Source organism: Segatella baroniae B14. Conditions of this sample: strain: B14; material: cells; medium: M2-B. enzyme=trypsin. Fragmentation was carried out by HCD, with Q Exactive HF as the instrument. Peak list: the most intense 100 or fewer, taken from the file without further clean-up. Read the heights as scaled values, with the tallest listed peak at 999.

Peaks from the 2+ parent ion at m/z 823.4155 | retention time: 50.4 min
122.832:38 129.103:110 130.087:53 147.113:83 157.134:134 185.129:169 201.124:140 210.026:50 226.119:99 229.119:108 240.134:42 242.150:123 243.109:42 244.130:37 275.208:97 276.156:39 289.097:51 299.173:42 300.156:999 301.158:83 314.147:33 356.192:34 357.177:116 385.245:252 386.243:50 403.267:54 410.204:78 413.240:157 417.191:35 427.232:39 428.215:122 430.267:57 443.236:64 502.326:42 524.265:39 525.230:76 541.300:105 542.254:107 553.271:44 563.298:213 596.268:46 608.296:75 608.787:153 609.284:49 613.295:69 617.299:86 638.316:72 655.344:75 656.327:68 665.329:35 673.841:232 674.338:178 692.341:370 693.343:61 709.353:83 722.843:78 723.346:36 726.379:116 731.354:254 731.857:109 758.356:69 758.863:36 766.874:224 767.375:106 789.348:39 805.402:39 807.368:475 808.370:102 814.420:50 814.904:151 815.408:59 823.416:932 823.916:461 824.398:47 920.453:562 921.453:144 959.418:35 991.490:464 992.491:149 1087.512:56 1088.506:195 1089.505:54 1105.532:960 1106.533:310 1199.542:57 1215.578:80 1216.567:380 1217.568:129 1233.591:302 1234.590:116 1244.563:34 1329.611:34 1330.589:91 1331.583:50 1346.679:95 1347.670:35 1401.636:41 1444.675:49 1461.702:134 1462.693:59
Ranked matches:
* IADLQNALDEC[+57.0215]QKK, probability 99%
Precursor error: +1.4 ppm | Intensity explained: 89% | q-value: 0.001 | Organism: Segatella baroniae | Residues the ladder does not order: none
Marked peaks:
147.113  y1
275.208  y2
403.267  y3
563.298  y4
692.341  y5
807.368  y6
920.453  y7
991.490  y8
1105.532  y9
553.271  y9++
1233.591  y10
617.299  y10++
1346.679  y11
673.841  y11++
1461.702  y12
731.354  y12++
766.874  y13++
185.129  b2
300.156  b3
413.240  b4
541.300  b5
655.344  b6
726.379  b7
129.103  y1-H2O
130.087  y1-NH3
386.243  y3-NH3
1087.512  y9-H2O
1088.506  y9-NH3
1215.578  y10-H2O
1216.567  y10-NH3
608.296  y10-H2O++
608.787  y10-NH3++
665.329  y11-NH3++
1444.675  y12-NH3
722.843  y12-NH3++
758.356  y13-NH3++
638.316  b6-NH3
709.353  b7-NH3
157.134  a2
385.245  a4
814.904  parent-NH3++
823.416  parent++
201.124  internal DL-CO
229.119  internal DL
242.150  internal LQ
243.109  internal QN
289.097  internal C[+57.0215]Q
299.173  internal NAL
314.147  internal QNA
356.192  internal LQN
357.177  internal DLQ
417.191  internal C[+57.0215]QK
427.232  internal LQNA
428.215  internal ADLQ
301.158  b3 isotope
609.284  y10-NH3++ isotope
674.338  y11++ isotope
693.343  y5 isotope
723.346  y12-NH3++ isotope
731.857  y12++ isotope
758.863  y13-NH3++ isotope
767.375  y13++ isotope
808.370  y6 isotope
815.408  parent-NH3++ isotope
823.916  parent++ isotope
921.453  y7 isotope
992.491  y8 isotope
1089.505  y9-NH3 isotope
1106.533  y9 isotope
1217.568  y10-NH3 isotope
1234.590  y10 isotope
1462.693  y12 isotope